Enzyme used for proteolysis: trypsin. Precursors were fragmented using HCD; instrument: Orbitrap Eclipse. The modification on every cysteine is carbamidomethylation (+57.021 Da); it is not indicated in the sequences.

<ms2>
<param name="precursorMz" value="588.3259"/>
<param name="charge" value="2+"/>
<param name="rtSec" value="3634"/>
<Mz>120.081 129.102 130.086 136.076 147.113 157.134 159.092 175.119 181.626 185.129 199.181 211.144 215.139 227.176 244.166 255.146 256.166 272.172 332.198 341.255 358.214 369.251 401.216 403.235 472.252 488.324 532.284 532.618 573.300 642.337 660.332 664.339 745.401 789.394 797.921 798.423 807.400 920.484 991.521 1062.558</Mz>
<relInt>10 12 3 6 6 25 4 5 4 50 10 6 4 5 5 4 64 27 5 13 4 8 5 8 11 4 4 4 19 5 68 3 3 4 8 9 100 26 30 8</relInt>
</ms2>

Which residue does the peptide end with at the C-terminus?
Arginine, symbol R.

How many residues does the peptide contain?
The peptide is 11 residues long.

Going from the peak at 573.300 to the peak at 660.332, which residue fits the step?
Peak-to-peak difference 87.032; matches serine (S), residue mass 87.032.

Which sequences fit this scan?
{"LAALFSTAEPR": 0.99}

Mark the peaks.
175.12 = y1, 272.17 = y2, 401.22 = y3, 472.25 = y4, 573.30 = y5, 660.33 = y6, 807.40 = y7, 920.48 = y8, 991.52 = y9, 1062.56 = y10, 185.13 = b2, 256.17 = b3, 369.25 = b4, 255.15 = y2-NH3, 789.39 = y7-H2O, 157.13 = a2, 341.26 = a4, 332.20 = internal ALF, 403.24 = internal AALF, 120.08 = imm. F